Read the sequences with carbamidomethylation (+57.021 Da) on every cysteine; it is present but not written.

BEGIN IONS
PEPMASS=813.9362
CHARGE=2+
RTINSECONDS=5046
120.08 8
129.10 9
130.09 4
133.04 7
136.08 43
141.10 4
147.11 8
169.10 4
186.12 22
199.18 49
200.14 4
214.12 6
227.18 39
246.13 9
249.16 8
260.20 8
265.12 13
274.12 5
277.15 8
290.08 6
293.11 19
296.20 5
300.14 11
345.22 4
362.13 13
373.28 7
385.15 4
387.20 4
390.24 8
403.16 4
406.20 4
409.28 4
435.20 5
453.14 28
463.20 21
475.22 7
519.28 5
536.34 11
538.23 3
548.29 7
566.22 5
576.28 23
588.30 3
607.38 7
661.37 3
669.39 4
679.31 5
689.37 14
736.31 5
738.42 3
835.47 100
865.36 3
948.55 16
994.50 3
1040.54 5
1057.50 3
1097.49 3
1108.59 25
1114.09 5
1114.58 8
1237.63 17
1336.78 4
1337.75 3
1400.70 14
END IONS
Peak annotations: 147.11 [y1]; 260.20 [y2]; 373.28 [y3]; 536.34 [y4]; 607.38 [y5]; 738.42 [y6]; 835.47 [y7]; 948.55 [y8]; 1108.59 [y9]; 1237.63 [y10]; 1400.70 [y11]; 227.18 [b2]; 390.24 [b3]; 519.28 [b4]; 679.31 [b5]; 129.10 [y1-H2O]; 130.09 [y1-NH3]; 199.18 [a2]; 246.13 [int. CI-CO]; 249.16 [int. LY-CO]; 265.12 [int. YE-CO]; 274.12 [int. CI]; 277.15 [int. LY]; 290.08 [int. EC]; 293.11 [int. YE]; 300.14 [int. PMA]; 385.15 [int. ECI-H2O]; 403.16 [int. ECI]; 406.20 [int. LYE]; 453.14 [int. YEC]; 463.20 [int. PMAY]; 576.28 [int. PMAYI]; 689.37 [int. PMAYII]; 133.04 [imm. C(cam)]; 136.08 [imm. Y]
Proposed peptide: LLYECIPMAYIIK
Probability correct: 99%
Not ruled out: none in contention
Modified residues: only the fixed ones
Elemental formula: C77H123N15O19S2
Calculated mass: 1625.8561 Da
Mass error: +1.1 ppm
Backbone bonds with an ion: 11 of 12
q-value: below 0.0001
Protein's organism: Nasonia vitripennis
Observed mass: 1625.858 Da
Residues the ladder does not order: none

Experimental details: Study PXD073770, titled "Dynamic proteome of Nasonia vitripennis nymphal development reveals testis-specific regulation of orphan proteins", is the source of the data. Material from Nasonia vitripennis was analysed. Peptides were generated by digestion with trypsin. Data were collected on Q Exactive HF.